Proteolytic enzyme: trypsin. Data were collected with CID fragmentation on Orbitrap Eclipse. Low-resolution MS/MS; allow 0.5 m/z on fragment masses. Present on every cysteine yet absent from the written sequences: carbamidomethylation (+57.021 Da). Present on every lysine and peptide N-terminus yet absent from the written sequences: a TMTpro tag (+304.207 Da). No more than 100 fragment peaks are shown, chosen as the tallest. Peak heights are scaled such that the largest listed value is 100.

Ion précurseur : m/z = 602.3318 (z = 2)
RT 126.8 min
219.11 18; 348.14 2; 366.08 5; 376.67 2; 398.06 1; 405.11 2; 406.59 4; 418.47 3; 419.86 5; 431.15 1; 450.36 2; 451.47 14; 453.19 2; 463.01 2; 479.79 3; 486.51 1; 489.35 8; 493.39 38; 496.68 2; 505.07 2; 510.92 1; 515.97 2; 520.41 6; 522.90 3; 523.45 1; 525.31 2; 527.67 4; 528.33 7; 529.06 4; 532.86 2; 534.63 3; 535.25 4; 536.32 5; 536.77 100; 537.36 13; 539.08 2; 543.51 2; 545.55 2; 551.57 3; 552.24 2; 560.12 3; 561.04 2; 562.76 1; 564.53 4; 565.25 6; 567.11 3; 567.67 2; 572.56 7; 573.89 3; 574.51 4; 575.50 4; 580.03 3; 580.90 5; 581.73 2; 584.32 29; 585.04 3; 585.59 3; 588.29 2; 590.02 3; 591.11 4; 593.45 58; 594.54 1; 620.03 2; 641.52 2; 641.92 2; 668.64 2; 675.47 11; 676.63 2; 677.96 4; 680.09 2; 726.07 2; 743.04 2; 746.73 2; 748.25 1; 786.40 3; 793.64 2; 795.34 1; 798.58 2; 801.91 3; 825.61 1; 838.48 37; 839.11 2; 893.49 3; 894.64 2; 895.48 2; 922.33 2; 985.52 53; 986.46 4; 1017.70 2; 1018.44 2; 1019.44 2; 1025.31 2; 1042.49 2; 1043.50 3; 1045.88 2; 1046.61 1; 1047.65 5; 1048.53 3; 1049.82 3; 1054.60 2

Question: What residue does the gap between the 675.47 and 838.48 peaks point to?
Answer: Gap: 163.01 | Match: tyrosine (Y) | Residue mass: 163.06

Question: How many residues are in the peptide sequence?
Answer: Length: 8 residues.

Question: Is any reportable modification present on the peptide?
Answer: None.

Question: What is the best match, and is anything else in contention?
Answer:
1. LAADYFSL, probability 95%

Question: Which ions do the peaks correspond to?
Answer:
593.45	parent-H2O 2+
985.52	b6
838.48	b5
219.11	y2
675.47	b4
489.35	b2
986.46	b6 M+1
786.40	y7
676.63	b4 M+1
1054.60	b7-H2O

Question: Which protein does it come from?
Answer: Leucine-rich repeat-containing protein 14 (Lrrc14, Q8VC16), residues 486 to 493.

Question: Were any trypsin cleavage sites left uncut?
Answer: No site was missed.